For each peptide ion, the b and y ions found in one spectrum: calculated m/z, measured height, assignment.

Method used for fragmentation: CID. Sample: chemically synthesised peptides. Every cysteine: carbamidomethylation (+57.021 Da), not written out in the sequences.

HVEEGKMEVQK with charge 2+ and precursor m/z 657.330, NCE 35
237.135 30 b2
275.171 3 y2
340.672 2 b6++
366.177 4 b3
374.240 9 y3
470.713 1 b8++
474.745 2 y8++
495.220 10 b4
503.282 5 y4
520.247 3 b9++
539.266 3 y9++
552.241 4 b5
584.277 19 b10++
588.800 20 y10++
634.323 14 y5
680.336 4 b6
762.418 5 y6
811.377 2 b7
819.439 13 y7
940.419 14 b8
948.482 19 y8
1039.488 18 b9
1077.525 100 y9
1167.546 8 b10
1176.593 11 y10

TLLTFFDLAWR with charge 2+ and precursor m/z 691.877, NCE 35
215.139 17 b2
328.223 15 b3
361.198 58 y2
429.271 18 b4
432.235 35 y3
477.745 3 y7++
528.269 3 y8++
545.319 18 y4
576.339 27 b5
584.811 49 y9++
641.353 4 y10++
660.346 42 y5
723.408 10 b6
807.415 100 y6
838.435 10 b7
951.519 14 b8
954.483 71 y7
1022.556 34 b9
1055.531 84 y8
1168.615 59 y9
1208.635 10 b10

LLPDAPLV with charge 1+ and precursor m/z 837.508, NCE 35
328.223 18 y3
399.260 5 y4
510.292 25 b5
607.345 3 b6
611.340 100 y6
720.429 16 b7

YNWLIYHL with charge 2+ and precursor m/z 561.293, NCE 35
269.161 9 y2
273.158 1 y4++
278.114 53 b2
422.739 10 y6++
432.224 56 y3
464.193 47 b3
479.761 2 y7++
495.745 24 b7++
545.308 94 y4
577.277 21 b4
658.392 69 y5
690.361 21 b5
844.472 100 y6
853.424 4 b6
958.515 7 y7
990.483 4 b7

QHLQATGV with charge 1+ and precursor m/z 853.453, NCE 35
266.125 5 b2
347.193 5 y4
379.209 37 b3
475.251 33 y5
507.267 23 b4
578.305 63 b5
588.335 65 y6
679.352 100 b6
725.394 12 y7
736.374 44 b7

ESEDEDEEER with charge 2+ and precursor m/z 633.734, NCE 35
217.082 2 b2
304.162 27 y2
433.204 50 y3
461.151 6 b4
525.697 13 y8++
562.247 34 y4
569.213 6 y9++
590.194 5 b5
677.274 100 y5
705.221 3 b6
806.316 32 y6
834.264 3 b7
921.343 36 y7
963.306 4 b8
1050.386 10 y8
1092.349 3 b9

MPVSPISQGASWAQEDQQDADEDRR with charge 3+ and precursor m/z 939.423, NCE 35
328.169 5 b3
331.220 3 y2
381.180 3 y6++
415.201 4 b4
566.753 4 y9++
575.290 2 y4
624.266 2 y10++
625.338 1 b6
752.817 1 y12++
761.354 3 y6
788.335 2 y13++
840.428 2 b8
881.375 2 y14++
897.450 1 b9
924.891 3 y15++
960.409 2 y16++
988.920 18 y17++
1052.949 4 y18++
1096.465 25 y19++
1132.498 3 y9
1153.007 7 y20++
1201.534 100 y21++
1245.050 66 y22++
1294.584 24 y23++
1343.110 11 y24++
1684.764 2 b16

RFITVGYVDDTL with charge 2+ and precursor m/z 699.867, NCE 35
233.150 2 y2
348.177 1 y3
417.261 9 b3
463.203 4 y4
468.769 2 b8++
518.309 6 b4
562.272 17 y5
583.796 6 b10++
617.377 24 b5
634.320 100 b11++
674.398 4 b6
725.335 3 y6
782.357 14 y7
837.462 27 b7
881.425 5 y8
936.530 21 b8
982.473 9 y9
1051.557 3 b9
1166.584 6 b10
1267.632 1 b11

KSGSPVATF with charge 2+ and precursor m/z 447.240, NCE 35
166.086 45 y1
216.134 1 b2
267.134 48 y2
314.177 2 b7++
338.171 12 y3
360.188 11 b4
364.701 29 b8++
534.292 11 y5
556.309 25 b6
621.324 1 y6
627.346 62 b7
678.346 2 y7
728.394 100 b8
765.378 3 y8

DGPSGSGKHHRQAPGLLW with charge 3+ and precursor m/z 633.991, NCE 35
205.097 16 y1
318.181 12 y2
585.340 7 y5
658.316 9 b13++
706.843 3 b14++
743.905 3 y13++
772.416 7 y14++
784.435 19 y7
791.895 98 b16++
815.932 14 y15++
848.437 100 b17++
864.458 3 y16++

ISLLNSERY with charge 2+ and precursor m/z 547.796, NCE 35
182.081 6 y1
201.123 12 b2
314.207 21 b3
338.182 12 y2
391.196 3 y6++
427.292 16 b4
447.738 31 y7++
457.259 24 b8++
467.225 17 y3
491.254 4 y8++
541.334 2 b5
554.257 24 y4
628.366 1 b6
668.300 100 y5
757.409 1 b7
781.384 48 y6
894.468 37 y7
913.510 9 b8
981.500 16 y8